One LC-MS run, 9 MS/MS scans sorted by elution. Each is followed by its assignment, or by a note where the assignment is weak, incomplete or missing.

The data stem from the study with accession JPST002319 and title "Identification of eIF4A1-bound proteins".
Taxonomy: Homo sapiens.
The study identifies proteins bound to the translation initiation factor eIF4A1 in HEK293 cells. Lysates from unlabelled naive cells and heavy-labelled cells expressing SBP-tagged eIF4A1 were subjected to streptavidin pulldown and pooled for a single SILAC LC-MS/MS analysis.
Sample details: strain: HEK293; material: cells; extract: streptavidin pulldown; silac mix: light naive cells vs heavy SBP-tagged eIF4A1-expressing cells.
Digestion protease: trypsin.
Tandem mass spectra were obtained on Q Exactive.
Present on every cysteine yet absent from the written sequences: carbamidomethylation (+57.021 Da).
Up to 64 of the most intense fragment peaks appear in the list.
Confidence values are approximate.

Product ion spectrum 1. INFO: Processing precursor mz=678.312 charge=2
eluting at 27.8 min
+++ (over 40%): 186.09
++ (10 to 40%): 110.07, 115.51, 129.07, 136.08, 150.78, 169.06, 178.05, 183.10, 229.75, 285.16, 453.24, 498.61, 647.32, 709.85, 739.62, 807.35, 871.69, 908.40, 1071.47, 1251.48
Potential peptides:
1. GQVYTCGHGPGGR[Label:13C(6)15N(4)] | 0.99
Matched intensity: 66%; Cleavages seen: 6 of 12; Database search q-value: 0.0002
Peaks accounted for:
H immonium	110.07
Y immonium	136.08
b2-NH3	169.06
b2	186.09
b3	285.16
y5	453.24
y7	647.32
y8	807.35
y9	908.40
y10	1071.47

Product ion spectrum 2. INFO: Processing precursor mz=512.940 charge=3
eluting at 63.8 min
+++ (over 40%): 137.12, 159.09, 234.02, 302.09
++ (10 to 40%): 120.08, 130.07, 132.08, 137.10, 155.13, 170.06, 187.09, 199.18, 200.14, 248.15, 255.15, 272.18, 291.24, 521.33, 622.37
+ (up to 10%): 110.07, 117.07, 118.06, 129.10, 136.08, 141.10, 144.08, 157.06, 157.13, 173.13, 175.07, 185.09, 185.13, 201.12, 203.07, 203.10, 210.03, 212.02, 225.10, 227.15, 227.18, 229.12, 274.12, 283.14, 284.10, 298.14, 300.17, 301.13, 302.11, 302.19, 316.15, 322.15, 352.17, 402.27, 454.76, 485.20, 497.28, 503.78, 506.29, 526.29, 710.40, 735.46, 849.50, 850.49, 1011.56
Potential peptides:
1. WISDWNLTTEK[Label:13C(6)15N(2)]K[Label:13C(6)15N(2)] | 0.95
Matched intensity: 33%; Cleavages seen: 7 of 11; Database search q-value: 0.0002
Peaks accounted for:
y1-H2O	137.12
y1	155.13
W immonium	159.09
a2	272.18
y2	291.24
internal ISD-H2O	298.14
b2	300.17
internal ISD	316.15
y3-H2O	402.27
y4	521.33
y5	622.37
y6	735.46
y7	849.50

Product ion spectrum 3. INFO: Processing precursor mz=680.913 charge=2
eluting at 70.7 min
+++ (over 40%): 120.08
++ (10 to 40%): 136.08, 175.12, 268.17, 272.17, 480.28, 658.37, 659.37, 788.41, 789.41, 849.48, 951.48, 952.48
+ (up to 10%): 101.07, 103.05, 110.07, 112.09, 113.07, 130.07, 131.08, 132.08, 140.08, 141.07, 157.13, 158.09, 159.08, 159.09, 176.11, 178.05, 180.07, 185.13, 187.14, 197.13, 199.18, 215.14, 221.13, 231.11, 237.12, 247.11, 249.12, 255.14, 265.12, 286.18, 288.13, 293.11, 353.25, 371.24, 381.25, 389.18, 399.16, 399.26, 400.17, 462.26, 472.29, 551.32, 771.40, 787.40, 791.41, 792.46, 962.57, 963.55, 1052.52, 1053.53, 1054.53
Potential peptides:
1. LATLLGLQAPPTR[Label:13C(6)15N(4)] | 0.95
Matched intensity: 18%; Cleavages seen: 7 of 12; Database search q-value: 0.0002
Peaks accounted for:
Q immonium	101.07
a2	157.13
b2	185.13
b3-H2O	268.17
b3	286.18
b4-H2O	381.25
b4	399.26
y4	480.28
y5	551.32
y7	792.46
y8	849.48
y9	962.57

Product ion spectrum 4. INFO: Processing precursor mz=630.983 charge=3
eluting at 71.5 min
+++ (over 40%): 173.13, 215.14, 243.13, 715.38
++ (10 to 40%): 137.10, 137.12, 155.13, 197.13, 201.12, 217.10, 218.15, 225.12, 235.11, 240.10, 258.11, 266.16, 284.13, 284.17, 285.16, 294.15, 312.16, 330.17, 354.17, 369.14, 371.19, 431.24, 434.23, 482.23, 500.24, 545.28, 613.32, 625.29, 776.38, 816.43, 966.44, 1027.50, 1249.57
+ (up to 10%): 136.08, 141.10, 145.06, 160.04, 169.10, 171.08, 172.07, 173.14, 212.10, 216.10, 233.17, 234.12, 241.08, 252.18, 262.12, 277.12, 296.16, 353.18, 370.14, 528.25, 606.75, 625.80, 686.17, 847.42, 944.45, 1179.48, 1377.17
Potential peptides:
1. LEQELFSGGNTGINFEK[Label:13C(6)15N(2)] | 0.99
Matched intensity: 42%; Cleavages seen: 11 of 16; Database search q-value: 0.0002
Peaks accounted for:
y1-H2O	137.12
y1	155.13
a2	215.14
b2-H2O	225.12
b2	243.13
y2-H2O	266.16
y2	284.17
internal GIN	285.16
b3-H2O	353.18
b3-NH3	354.17
b3	371.19
y3	431.24
b4-H2O	482.23
b4	500.24
y4-NH3	528.25
y4	545.28
b5	613.32
y6	715.38
y7	816.43
b7	847.42
b9-NH3	944.45
y10-NH3	1027.50

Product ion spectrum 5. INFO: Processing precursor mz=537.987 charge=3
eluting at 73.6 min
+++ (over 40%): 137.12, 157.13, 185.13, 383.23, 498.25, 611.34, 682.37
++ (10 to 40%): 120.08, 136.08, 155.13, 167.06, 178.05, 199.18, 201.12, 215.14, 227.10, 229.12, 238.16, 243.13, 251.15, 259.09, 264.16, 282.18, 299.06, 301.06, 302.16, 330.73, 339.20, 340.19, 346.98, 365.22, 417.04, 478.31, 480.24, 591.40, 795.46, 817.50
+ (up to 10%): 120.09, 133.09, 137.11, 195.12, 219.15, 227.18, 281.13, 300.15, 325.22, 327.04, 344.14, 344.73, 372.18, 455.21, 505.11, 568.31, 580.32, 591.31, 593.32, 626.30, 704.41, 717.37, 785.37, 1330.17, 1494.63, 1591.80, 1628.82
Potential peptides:
1. LLK[Label:13C(6)15N(2)]DLPELALDTPR[Label:13C(6)15N(4)] | 0.99
Matched intensity: 52%; Cleavages seen: 11 of 13; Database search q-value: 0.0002
Peaks accounted for:
y1	185.13
a2	199.18
internal DL-CO	201.12
internal EL-CO	215.14
internal PE	227.10
b2	227.18
internal DL	229.12
internal EL	243.13
y2	282.18
internal ALD	300.15
internal LPE	340.19
b6^2+	344.73
y3	383.23
internal DLPE	455.21
b4	478.31
y4-H2O	480.24
y4	498.25
b5	591.40
y5	611.34
y6	682.37
y7	795.46
b7	817.50

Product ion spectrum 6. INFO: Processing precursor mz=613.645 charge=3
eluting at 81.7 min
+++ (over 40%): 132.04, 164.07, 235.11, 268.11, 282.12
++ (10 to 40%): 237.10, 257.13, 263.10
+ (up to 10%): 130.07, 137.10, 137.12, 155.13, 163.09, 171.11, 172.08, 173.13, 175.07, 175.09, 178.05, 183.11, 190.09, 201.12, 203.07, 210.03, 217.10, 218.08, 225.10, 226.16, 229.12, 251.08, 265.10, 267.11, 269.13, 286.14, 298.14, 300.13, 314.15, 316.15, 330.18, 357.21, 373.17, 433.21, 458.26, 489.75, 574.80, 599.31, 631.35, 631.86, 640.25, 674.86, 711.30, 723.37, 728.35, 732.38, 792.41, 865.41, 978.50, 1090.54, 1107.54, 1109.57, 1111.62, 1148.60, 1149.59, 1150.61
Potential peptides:
1. DFIDSLGLLHEQNMAK[Label:13C(6)15N(2)] | 0.99
Matched intensity: 27%; Cleavages seen: 12 of 15; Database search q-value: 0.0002
Peaks accounted for:
y1-H2O	137.12
y1	155.13
y2	226.16
a2	235.11
b2	263.10
internal IDS-H2O	298.14
internal IDS	316.15
y3	357.21
internal DSLG	373.17
y7^2+	433.21
y8^2+	489.75
y10^2+	574.80
y5	599.31
y11^2+	631.35
y12^2+	674.86
y13-H2O^2+	723.37
y6	728.35
y13^2+	732.38
y7	865.41
y8	978.50
y10	1148.60

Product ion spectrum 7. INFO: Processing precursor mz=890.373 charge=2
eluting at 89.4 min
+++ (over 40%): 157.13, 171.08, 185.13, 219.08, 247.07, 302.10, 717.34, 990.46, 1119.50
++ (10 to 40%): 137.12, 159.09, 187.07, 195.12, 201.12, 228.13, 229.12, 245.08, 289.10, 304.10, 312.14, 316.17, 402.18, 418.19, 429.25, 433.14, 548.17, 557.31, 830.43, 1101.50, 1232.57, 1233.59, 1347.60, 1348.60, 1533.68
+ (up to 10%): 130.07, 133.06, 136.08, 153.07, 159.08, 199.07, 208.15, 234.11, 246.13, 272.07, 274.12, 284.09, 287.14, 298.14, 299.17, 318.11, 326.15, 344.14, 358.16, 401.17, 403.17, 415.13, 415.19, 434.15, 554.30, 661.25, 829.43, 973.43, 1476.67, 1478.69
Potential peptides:
1. DMGEDLECLCQIMR[Label:13C(6)15N(4)] | 0.99
Matched intensity: 69%; Cleavages seen: 12 of 13; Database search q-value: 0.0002
Peaks accounted for:
internal GE-CO	159.08
y1	185.13
internal GE	187.07
internal DL-CO	201.12
a2	219.08
internal DL	229.12
internal ED	245.08
internal CL-CO	246.13
b2	247.07
internal CL	274.12
internal GED-H2O	284.09
internal CQ	289.10
internal GED	302.10
b3	304.10
y2	316.17
internal MGE	318.11
internal EDL	358.16
internal LEC	403.17
b4-H2O	415.13
y3	429.25
b4	433.14
internal CLC	434.15
b5	548.17
y4	557.31
b6	661.25
y5	717.34
y6	830.43
y7-NH3	973.43
y7	990.46
y8-H2O	1101.50
y8	1119.50
y10	1347.60
y10 iso1	1348.60
y11	1476.67
y12	1533.68

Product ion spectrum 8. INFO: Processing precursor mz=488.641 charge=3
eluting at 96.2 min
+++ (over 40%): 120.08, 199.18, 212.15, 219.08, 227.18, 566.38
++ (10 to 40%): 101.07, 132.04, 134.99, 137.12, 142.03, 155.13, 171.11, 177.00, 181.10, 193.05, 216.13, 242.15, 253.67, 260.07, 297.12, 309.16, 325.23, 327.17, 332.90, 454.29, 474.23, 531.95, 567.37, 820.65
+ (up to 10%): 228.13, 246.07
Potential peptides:
1. ILVPTQFVGAIIGK[Label:13C(6)15N(2)] | 0.45
2. LLVPTQFVGAIIGK[Label:13C(6)15N(2)] | 0.45
The I/L forms fit the peaks equally well.
Peaks accounted for, taking the likeliest candidate:
Q immonium	101.07
F immonium	120.08
y1-H2O	137.12
y1	155.13
internal IG	171.11
a2	199.18
y2	212.15
b2	227.18
internal VGA	228.13
internal GAI	242.15
internal PTQ-H2O	309.16
y3	325.23
internal PTQ	327.17
y6	566.38

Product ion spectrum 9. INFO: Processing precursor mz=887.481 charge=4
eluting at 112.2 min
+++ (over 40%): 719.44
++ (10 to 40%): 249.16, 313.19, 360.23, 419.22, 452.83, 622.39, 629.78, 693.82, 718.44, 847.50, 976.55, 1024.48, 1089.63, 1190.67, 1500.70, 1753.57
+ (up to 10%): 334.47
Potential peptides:
1. YLCDEQK[Label:13C(6)15N(2)]ELQALYALQALVVTLEQPPNLLR[Label:13C(6)15N(4)] | 0.60
2. something unlisted | 0.40
Peaks accounted for:
a2	249.16
internal LQA	313.19
y6^2+	360.23
y5	622.39
b11^2+	693.82
y6	719.44
y7	847.50
y8	976.55
y9	1089.63
y10	1190.67